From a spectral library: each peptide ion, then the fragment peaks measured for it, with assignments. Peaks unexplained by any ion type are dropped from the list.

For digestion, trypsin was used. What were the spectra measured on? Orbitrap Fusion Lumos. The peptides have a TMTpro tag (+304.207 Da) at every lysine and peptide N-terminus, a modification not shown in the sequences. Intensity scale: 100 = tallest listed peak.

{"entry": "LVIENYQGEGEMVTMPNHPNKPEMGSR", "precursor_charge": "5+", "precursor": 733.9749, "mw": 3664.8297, "mz": [136.076,187.071,244.092,318.111,349.163,418.299,450.212,517.367,556.626,630.451,660.356,667.008,667.345,676.307,710.689,728.885,759.493,834.433,873.536,899.953,900.455,941.963,950.476,1000.012,1000.515,1036.599,1319.708], "intensity": [47,16,13,11,11,41,11,100,18,83,82,11,16,25,11,17,58,92,70,18,24,9,43,16,23,15,24], "annotation": ["imm Y","internal-GE","internal-EN","internal-GEM","internal-PNH","b1","y4","b2","y12(3+)","b3","y9(2+)","y15(3+)","y15(3+) isotope","y6","y16(3+)","y10(2+)","b4","y12(2+)","b5","y13(2+)","y13(2+) isotope","y14-NH3(2+)","y14(2+)","y15(2+)","y15(2+) isotope","b6","y9"]}
Match probability: 99%

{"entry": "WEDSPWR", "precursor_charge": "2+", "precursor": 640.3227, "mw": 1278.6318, "mz": [175.119,305.215,344.171,441.223,458.250,463.301,491.293,527.272,528.259,545.281,620.337,660.307,735.363,804.385,822.394], "intensity": [22,5,6,20,10,5,5,4,8,100,6,11,45,6,17], "annotation": ["y1","tag ion","y2-NH3","y3-NH3","y3","a1","b1","y4-H2O","y4-NH3","y4","b2","y5","b3","b4-H2O","b4"]}
Match probability: 99%

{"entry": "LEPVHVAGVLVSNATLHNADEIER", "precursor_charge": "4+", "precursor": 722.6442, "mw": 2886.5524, "mz": [110.071,175.119,228.134,270.181,341.218,417.244,418.298,440.764,490.298,492.230,525.817,546.288,547.340,554.328,603.861,644.393,660.403,661.314,709.938,715.467,732.350,735.352,743.462,784.886,785.386,841.427,846.394,954.991,983.451,1096.537,1197.583,1268.619,1382.661,1469.698,1568.764], "intensity": [60,7,11,6,8,5,9,85,20,15,13,14,42,26,28,10,18,6,7,19,14,7,100,6,6,6,35,10,37,13,13,7,5,21,8], "annotation": ["imm H","y1","internal-VAG","internal-GVL","internal-AGVL","y3","b1","b5(2+)","b6(2+)","y8(2+)","b7(2+)","y4","b2","b8(2+)","b9(2+)","b3","b10(2+)","y5","b11(2+)","a4","y6","y13(2+)","b4","y14(2+)","y14(2+) isotope","y15(2+)","y7","y18(2+)","y8","y9","y10","y11","y12","y13","y14"]}
Match probability: 99%

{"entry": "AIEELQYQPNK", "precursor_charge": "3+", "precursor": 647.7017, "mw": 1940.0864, "mz": [136.076,242.150,292.128,305.214,323.198,331.712,376.252,451.321,489.336,565.364,618.378,645.389,662.416,719.426,747.421,772.462,773.447,832.512,860.506,953.537,960.565,988.563,1133.624,1151.622], "intensity": [22,5,8,8,4,17,14,28,22,20,29,3,86,8,100,3,8,6,36,4,5,29,17,3], "annotation": ["imm Y","internal-LQ","internal-QY","tag ion","y3-NH3(2+)","y3(2+)","b1","y1","b2","y2","b3","y3-NH3","y3","a4","b4","y4-H2O","y4-NH3","a5","b5","y5","a6","b6","b7-H2O","b7"]}
Match probability: 99%